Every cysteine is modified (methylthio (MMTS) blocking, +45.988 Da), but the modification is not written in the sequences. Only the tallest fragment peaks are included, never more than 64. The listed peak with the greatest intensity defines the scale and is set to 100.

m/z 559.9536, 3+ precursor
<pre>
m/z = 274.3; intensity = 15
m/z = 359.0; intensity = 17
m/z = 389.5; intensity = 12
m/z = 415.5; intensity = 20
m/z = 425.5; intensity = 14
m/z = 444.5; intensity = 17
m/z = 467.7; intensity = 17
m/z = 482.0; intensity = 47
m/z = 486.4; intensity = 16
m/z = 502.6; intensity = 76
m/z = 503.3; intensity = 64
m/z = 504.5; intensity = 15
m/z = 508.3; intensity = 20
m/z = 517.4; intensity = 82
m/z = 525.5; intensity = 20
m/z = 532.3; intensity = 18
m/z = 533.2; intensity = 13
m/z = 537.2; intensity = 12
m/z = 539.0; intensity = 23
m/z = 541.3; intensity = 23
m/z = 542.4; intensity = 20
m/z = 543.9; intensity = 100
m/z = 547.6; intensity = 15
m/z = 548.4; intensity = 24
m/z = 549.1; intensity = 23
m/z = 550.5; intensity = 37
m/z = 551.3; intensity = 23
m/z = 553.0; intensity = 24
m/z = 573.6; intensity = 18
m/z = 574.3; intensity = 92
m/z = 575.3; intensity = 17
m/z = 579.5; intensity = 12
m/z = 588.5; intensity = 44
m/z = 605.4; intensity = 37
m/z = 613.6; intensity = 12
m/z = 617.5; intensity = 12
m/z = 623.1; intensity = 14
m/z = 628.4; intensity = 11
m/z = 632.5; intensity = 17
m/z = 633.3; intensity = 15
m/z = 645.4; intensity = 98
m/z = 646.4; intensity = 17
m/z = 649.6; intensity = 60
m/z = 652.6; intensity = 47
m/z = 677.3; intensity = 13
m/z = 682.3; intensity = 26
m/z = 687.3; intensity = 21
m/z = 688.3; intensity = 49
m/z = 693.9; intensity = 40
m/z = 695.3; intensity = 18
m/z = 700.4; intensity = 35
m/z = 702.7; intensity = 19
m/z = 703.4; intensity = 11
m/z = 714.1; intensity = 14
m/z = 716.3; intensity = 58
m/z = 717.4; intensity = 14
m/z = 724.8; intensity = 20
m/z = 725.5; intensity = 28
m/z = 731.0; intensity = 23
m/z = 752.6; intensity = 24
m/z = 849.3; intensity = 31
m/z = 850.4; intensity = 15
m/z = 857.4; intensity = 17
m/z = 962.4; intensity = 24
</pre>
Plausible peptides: {"FKTEDEVIAAANDVR": "99%"}
Modified residues: none
Formula: C72H116N20O26
Calculated monoisotopic mass: 1676.8370 Da
Mass error: +1.2 ppm
Explained intensity: 38%
Bonds covered: 6 of 14
Source protein: Succinate-semialdehyde dehydrogenase (BEMITA_LOCUS7400, A0A9P0A9J3)
Protein positions: 417-431
Annotation:
<pre>
m/z = 274.3; intensity = 15; ion = n/a
m/z = 359.0; intensity = 17; ion = n/a
m/z = 389.5; intensity = 12; ion = n/a
m/z = 415.5; intensity = 20; ion = n/a
m/z = 425.5; intensity = 14; ion = b7²⁺
m/z = 444.5; intensity = 17; ion = n/a
m/z = 467.7; intensity = 17; ion = n/a
m/z = 482.0; intensity = 47; ion = b8²⁺
m/z = 486.4; intensity = 16; ion = n/a
m/z = 502.6; intensity = 76; ion = n/a
m/z = 503.3; intensity = 64; ion = n/a
m/z = 504.5; intensity = 15; ion = n/a
m/z = 508.3; intensity = 20; ion = n/a
m/z = 517.4; intensity = 82; ion = b9²⁺
m/z = 525.5; intensity = 20; ion = n/a
m/z = 532.3; intensity = 18; ion = n/a
m/z = 533.2; intensity = 13; ion = n/a
m/z = 537.2; intensity = 12; ion = n/a
m/z = 539.0; intensity = 23; ion = n/a
m/z = 541.3; intensity = 23; ion = n/a
m/z = 542.4; intensity = 20; ion = n/a
m/z = 543.9; intensity = 100; ion = b10-H2O²⁺
m/z = 547.6; intensity = 15; ion = n/a
m/z = 548.4; intensity = 24; ion = n/a
m/z = 549.1; intensity = 23; ion = n/a
m/z = 550.5; intensity = 37; ion = n/a
m/z = 551.3; intensity = 23; ion = n/a
m/z = 553.0; intensity = 24; ion = b10²⁺
m/z = 573.6; intensity = 18; ion = n/a
m/z = 574.3; intensity = 92; ion = y5
m/z = 575.3; intensity = 17; ion = y5 iso1
m/z = 579.5; intensity = 12; ion = n/a
m/z = 588.5; intensity = 44; ion = b11²⁺
m/z = 605.4; intensity = 37; ion = n/a
m/z = 613.6; intensity = 12; ion = n/a
m/z = 617.5; intensity = 12; ion = n/a
m/z = 623.1; intensity = 14; ion = n/a
m/z = 628.4; intensity = 11; ion = n/a
m/z = 632.5; intensity = 17; ion = n/a
m/z = 633.3; intensity = 15; ion = n/a
m/z = 645.4; intensity = 98; ion = y6
m/z = 646.4; intensity = 17; ion = y6 iso1
m/z = 649.6; intensity = 60; ion = n/a
m/z = 652.6; intensity = 47; ion = n/a
m/z = 677.3; intensity = 13; ion = n/a
m/z = 682.3; intensity = 26; ion = n/a
m/z = 687.3; intensity = 21; ion = n/a
m/z = 688.3; intensity = 49; ion = n/a
m/z = 693.9; intensity = 40; ion = n/a
m/z = 695.3; intensity = 18; ion = n/a
m/z = 700.4; intensity = 35; ion = n/a
m/z = 702.7; intensity = 19; ion = n/a
m/z = 703.4; intensity = 11; ion = n/a
m/z = 714.1; intensity = 14; ion = n/a
m/z = 716.3; intensity = 58; ion = y7
m/z = 717.4; intensity = 14; ion = y7 iso1
m/z = 724.8; intensity = 20; ion = n/a
m/z = 725.5; intensity = 28; ion = n/a
m/z = 731.0; intensity = 23; ion = n/a
m/z = 752.6; intensity = 24; ion = b14²⁺
m/z = 849.3; intensity = 31; ion = b7
m/z = 850.4; intensity = 15; ion = b7 iso1
m/z = 857.4; intensity = 17; ion = n/a
m/z = 962.4; intensity = 24; ion = b8
</pre>

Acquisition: Organism of origin: Bemisia tabaci. Experimental condition: material: whole adult insects; medium: cotton seedlings. For digestion, trypsin was used. Tandem mass spectra were obtained on LTQ Orbitrap Velos. Fragments were measured at unit resolution, so match them within 0.5 m/z.